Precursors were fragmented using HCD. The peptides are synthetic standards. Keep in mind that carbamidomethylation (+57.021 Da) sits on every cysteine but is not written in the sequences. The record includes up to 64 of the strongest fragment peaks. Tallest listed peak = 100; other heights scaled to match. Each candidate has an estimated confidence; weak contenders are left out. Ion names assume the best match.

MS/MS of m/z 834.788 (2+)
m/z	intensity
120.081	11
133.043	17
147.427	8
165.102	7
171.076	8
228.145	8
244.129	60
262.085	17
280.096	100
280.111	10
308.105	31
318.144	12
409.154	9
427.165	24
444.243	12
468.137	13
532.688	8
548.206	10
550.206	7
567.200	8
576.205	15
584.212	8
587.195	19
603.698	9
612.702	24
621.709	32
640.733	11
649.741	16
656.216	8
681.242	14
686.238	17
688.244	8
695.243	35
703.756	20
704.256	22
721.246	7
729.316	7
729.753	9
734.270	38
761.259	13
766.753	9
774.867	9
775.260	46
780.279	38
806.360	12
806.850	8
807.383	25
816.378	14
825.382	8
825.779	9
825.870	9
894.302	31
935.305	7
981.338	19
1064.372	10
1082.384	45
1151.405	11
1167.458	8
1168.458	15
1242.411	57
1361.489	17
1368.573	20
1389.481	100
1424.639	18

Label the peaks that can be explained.
y2 +CT (280.10), y3 +F (427.17), y4 +C (587.20), y5 +T (688.24), y7 +CS (935.31), b2 +AR (228.15), b4 +CC (548.21), b6 +GE (734.27), b7 +C (894.30), b8 +S (981.34), b9 +T (1082.38), b10 +C (1242.41), b10(2+) (621.71), b11 +F (1389.48), b11(2+) (695.24), y2-H2O (262.09), y3-H2O (409.15), b9-H2O (1064.37), b9-H2O(2+) (532.69), b10-H2O(2+) (612.70), b11-H2O(2+) (686.24), a11 (1361.49), precursor-H2O(2+) (825.78), internal CF-CO (280.11), internal CF (308.11), internal CFC (468.14), F immonium (120.08), C(cam) immonium (133.04)

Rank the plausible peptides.
ARCCGECSTCFCT
Certainty: high

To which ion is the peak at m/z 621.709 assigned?
m/z 621.709 is identified as b10(2+), representing the first 10 residues (ARCCGECSTC), charge 2+.